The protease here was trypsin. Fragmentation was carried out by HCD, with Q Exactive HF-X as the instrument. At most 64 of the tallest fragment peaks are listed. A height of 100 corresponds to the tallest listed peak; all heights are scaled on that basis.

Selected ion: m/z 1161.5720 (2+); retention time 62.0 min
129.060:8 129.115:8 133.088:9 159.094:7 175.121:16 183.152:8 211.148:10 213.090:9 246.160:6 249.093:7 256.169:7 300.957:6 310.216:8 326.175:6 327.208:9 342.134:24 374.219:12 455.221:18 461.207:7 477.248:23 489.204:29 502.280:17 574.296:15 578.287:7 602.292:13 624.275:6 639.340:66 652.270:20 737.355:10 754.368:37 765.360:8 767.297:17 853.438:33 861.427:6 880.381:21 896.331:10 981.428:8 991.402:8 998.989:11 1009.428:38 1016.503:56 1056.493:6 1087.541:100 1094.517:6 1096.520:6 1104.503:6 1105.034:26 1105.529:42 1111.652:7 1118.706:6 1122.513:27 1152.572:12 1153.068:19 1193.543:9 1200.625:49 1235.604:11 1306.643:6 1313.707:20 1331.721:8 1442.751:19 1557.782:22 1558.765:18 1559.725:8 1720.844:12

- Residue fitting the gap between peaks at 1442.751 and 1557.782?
  Here the gap is 115.031, a match for aspartate (D) with its residue mass of 115.027.

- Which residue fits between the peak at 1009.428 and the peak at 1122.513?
  The match is leucine or isoleucine (L/I): gap 113.085, residue mass 113.084.

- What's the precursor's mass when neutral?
  The m/z less the proton mass (1.00728), all multiplied by 2, is 2321.129 Da.

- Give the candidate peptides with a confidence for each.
  IPDEFYDELIAYVDHQQAR
Estimated confidence: very strong
Other candidates: none

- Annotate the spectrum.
  129.12 = Imm-R, 175.12 = y1, 183.15 = a2, 211.15 = b2, 213.09 = int(PD), 246.16 = y2, 326.18 = b3, 342.13 = int(PDE), 374.22 = y3, 455.22 = b4, 489.20 = int(PDEF), 502.28 = y4, 574.30 = a5, 602.29 = b5, 639.34 = y5, 652.27 = int(PDEFY), 737.36 = a6, 754.37 = y6, 765.36 = b6, 767.30 = int(PDEFYD), 853.44 = y7, 880.38 = b7, 981.43 = a8, 991.40 = b8-H2O, 998.99 = y16^2, 1009.43 = b8, 1016.50 = y8, 1056.49 = y17^2, 1087.54 = y9, 1094.52 = a9, 1096.52 = y18-NH3^2, 1104.50 = b9-H2O, 1105.03 = y18^2, 1105.53 = y18^2 iso1, 1122.51 = b9, 1152.57 = precursor-H2O^2, 1153.07 = precursor-NH3^2, 1200.63 = y10, 1235.60 = b10, 1306.64 = b11, 1313.71 = y11, 1442.75 = y12, 1557.78 = y13, 1720.84 = y14

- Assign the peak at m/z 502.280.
  m/z 502.280 corresponds to y4, i.e. the last 4 residues (QQAR), charge 1+.

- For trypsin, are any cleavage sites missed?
  No site was missed.

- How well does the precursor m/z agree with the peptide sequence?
  m/z calculated: 1161.5555. Resulting error: +14.2 ppm.